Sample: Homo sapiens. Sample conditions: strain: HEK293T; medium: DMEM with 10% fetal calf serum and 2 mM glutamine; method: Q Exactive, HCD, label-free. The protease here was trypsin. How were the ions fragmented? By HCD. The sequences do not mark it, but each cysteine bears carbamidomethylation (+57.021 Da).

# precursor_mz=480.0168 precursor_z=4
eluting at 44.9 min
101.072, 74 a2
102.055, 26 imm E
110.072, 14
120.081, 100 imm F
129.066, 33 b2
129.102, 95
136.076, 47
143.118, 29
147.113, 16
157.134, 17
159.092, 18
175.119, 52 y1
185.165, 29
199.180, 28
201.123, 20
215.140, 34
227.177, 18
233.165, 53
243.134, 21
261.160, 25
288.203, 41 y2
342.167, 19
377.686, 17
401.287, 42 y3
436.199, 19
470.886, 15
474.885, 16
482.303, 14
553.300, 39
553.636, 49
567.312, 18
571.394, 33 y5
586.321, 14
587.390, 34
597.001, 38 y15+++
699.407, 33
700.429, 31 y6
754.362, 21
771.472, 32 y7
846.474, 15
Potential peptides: {"GALEEKDFQKAEGLLLR": "very likely"}
Monoisotopic mass: 1916.0367 Da | Mass error: +0.7 ppm | Share of listed intensity explained: 39% | Measured neutral mass: 1916.038 Da | Residues whose order the peaks leave open: G1-A2, L3-K10, G13-L14